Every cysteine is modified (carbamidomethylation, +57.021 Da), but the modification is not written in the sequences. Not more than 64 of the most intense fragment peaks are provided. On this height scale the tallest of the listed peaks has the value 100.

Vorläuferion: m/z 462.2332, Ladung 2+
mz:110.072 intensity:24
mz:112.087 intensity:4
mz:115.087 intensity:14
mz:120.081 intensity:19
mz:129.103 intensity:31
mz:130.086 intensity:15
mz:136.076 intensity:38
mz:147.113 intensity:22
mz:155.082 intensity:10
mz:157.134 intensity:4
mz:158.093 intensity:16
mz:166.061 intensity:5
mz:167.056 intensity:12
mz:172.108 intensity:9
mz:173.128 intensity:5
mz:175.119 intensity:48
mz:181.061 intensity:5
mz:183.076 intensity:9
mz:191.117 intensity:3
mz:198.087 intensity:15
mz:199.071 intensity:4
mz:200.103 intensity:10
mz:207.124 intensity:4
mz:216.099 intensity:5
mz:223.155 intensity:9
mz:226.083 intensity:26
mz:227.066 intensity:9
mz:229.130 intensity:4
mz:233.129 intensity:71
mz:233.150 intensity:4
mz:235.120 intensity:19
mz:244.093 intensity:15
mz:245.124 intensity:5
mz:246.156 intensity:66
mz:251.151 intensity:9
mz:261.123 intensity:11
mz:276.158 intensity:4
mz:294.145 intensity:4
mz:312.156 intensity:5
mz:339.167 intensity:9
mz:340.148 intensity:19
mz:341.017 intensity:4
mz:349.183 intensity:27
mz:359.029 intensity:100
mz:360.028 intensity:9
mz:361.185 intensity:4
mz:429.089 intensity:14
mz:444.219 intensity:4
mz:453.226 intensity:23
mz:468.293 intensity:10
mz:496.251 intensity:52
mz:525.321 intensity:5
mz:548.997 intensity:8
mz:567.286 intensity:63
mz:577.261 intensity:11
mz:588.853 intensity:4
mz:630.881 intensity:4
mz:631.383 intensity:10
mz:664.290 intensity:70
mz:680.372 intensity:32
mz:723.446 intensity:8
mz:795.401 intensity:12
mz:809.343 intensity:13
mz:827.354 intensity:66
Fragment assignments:
* 175.119 = y1 +R
* 349.183 = y3 +SS
* 496.251 = y4 +F
* 567.286 = y5 +A
* 680.372 = y6 +L
* 795.401 = y7 +D
* 244.093 = b2 +QD
* 158.093 = y1-NH3
* 245.124 = y2-NH3
* 226.083 = b2-H2O
* 227.066 = b2-NH3
* 339.167 = b3-H2O
* 340.148 = b3-NH3
* 216.099 = a2
* 453.226 = p-H2O^2
* 112.087 = immonium R-NH3
* 120.081 = immonium F
Potential peptides:
* QDLAFSSR (confidence 0.99)
Mods: none
Elemental formula: C39H62N12O14
Precursor mass error: +1.1 ppm
Backbone bonds with an ion: 6 of 7
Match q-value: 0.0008
Order not shown by the fragments: none

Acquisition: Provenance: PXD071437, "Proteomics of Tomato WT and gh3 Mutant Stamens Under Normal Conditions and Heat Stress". Species of origin: Solanum lycopersicum. The sample: strain: Micro-Tom; material: stamens from 10 mm floral buds. The sample was digested using trypsin. Spectra were acquired on Q Exactive.